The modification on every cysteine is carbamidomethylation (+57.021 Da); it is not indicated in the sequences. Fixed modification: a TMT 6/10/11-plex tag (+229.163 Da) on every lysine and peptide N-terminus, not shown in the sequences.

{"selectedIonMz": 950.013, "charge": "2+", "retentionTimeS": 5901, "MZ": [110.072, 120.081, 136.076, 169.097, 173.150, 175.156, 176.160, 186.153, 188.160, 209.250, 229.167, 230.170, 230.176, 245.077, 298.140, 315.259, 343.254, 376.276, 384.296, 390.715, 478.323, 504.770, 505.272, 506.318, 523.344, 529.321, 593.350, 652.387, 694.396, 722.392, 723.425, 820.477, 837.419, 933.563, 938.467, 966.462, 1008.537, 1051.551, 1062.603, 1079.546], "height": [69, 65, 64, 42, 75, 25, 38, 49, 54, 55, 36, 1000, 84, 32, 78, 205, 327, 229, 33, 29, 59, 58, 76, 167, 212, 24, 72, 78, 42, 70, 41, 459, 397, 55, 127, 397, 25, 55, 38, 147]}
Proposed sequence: LYSEDELPAEFK
Posterior probability: 99%
Lower-ranked matches: n/a
Calculated monoisotopic mass: 1898.0079 Da
Measured neutral mass: 1898.011 Da
Order not fixed by the main ion series: none
Ions assigned: y1 = 376.28, y2 = 523.34, y3 = 652.39, y4 = 723.43, y5 = 820.48, y6 = 933.56, y7 = 1062.60, b1 = 343.25, b2 = 506.32, b3 = 593.35, b4 = 722.39, b5 = 837.42, b6 = 966.46, b7 = 1079.55, a1 = 315.26, a2 = 478.32, a4 = 694.40, a6 = 938.47, a7 = 1051.55, int. PA = 169.10, int. ED = 245.08, int. PAE = 298.14, imm(F) = 120.08, imm(Y) = 136.08, cleaved tag = 230.17

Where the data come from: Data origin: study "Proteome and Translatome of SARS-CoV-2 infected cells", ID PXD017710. Source organism: Homo sapiens. Recorded for this sample: run type: fraction series; material: cells; fraction: 3. Digested with trypsin. Spectra were acquired by HCD fragmentation; the instrument was Q Exactive HF.